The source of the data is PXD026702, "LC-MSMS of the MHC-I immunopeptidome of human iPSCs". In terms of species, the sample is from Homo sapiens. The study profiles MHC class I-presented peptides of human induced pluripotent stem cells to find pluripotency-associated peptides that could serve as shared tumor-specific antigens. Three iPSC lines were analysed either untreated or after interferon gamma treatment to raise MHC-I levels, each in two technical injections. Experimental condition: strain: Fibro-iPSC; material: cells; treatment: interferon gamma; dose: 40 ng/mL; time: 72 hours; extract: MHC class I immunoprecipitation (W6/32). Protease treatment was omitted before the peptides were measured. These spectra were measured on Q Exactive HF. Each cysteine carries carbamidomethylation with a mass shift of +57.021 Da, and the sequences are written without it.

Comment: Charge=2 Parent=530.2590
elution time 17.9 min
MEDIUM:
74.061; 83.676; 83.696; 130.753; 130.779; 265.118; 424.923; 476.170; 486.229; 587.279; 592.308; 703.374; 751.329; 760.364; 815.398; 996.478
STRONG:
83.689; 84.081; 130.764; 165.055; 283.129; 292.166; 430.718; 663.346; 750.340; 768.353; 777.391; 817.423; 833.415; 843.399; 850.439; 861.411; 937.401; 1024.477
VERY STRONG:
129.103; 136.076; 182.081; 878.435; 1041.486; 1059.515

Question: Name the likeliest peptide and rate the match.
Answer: YKKGDANTY, very high

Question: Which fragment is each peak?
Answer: imm. T at 74.061; imm. K-NH3 at 84.081; imm. Y at 136.076; y1 at 182.081; y2-H2O at 265.118; y2 at 283.129; b2 at 292.166; b8-H2O++ at 430.718; b5 at 592.308; b6 at 663.346; y7-H2O at 750.340; y7-NH3 at 751.329; b7-NH3 at 760.364; y7 at 768.353; b7 at 777.391; a8 at 850.439; b8-NH3 at 861.411; b8 at 878.435; precursor at 1059.515

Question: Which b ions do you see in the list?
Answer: b2, b5, b6, b7 and b8.

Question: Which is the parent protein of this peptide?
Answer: Kelch repeat and BTB domain-containing protein 4 (KBTBD4, Q9NVX7), residues 499 to 507.